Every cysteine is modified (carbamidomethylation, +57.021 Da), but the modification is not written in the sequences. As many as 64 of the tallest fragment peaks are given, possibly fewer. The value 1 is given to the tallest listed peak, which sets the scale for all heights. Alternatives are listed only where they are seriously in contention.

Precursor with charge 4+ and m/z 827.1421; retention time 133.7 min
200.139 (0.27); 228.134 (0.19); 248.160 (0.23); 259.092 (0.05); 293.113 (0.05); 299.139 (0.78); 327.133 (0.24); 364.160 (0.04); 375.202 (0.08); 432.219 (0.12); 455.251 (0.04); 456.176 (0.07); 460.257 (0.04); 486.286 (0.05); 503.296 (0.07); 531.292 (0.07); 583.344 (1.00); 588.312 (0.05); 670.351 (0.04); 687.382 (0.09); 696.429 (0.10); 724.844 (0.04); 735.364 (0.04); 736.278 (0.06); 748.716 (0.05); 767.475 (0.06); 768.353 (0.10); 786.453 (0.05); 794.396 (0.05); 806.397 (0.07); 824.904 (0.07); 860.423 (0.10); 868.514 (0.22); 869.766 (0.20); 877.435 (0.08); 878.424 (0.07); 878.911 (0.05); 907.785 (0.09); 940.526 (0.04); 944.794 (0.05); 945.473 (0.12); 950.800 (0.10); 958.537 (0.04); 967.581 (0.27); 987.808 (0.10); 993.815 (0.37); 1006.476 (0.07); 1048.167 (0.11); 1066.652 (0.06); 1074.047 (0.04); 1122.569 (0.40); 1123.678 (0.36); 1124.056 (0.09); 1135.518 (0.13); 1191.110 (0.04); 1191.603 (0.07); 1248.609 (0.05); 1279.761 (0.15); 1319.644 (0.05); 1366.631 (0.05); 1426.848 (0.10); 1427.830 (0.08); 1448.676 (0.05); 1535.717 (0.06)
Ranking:
#1 YYEENPEHPGSLGIAISEAIEEAASREDTK | 99%
Monoisotopic mass: 3304.5372 Da | Precursor mass error: +0.6 ppm | Share of listed intensity explained: 49% | Order taken from the database: P6-E7, G10-L12, G13-I14, S25-D28, T29-K30
Matched peaks: 248.160 [y2]; 259.092 [int(EE)]; 293.113 [int(YE)]; 299.139 [a2]; 327.133 [b2]; 364.160 [int(PEH)]; 456.176 [b3]; 724.844 [y13²⁺]; 735.364 [y6]; 748.716 [y22³⁺]; 768.353 [y14²⁺]; 794.396 [y23³⁺]; 806.397 [y7]; 824.904 [y15²⁺]; 860.423 [y16²⁺]; 869.766 [y25³⁺]; 877.435 [y8]; 907.785 [y26³⁺]; 945.473 [y18²⁺]; 950.800 [y27³⁺]; 993.815 [y28³⁺]; 1006.476 [y9]; 1048.167 [y29³⁺]; 1074.047 [y21²⁺]; 1122.569 [y22²⁺]; 1135.518 [y10]; 1191.110 [y23²⁺]; 1191.603 [y23²⁺ 13C]; 1248.609 [y11]; 1319.644 [y12]; 1448.676 [y13]; 1535.717 [y14]
Probably co-isolated: NIFGVGVVTAIPPIEK/2 at m/z 827.48, with 228.134 [b2]; 375.202 [b3]; 531.292 [b5]; 583.344 [y5]; 588.312 [b6]; 687.382 [b7]; 696.429 [y6]; 786.453 [b8]; 868.514 [y8]; 958.537 [b10]; 967.581 [y9]; 1066.652 [y10]; 1123.678 [y11]; 1279.761 [y13]

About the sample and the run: In terms of species, the sample is from Aquifex aeolicus. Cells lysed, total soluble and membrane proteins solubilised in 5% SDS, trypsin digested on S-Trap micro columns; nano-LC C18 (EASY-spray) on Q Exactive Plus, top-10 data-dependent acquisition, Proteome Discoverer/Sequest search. Sample conditions: strain: VF5; material: cells; medium: SME mineral medium with H2/CO2 and thiosulfate; time: late exponential phase; extract: soluble fraction. enzyme=trypsin. The peptide ions were fragmented by HCD.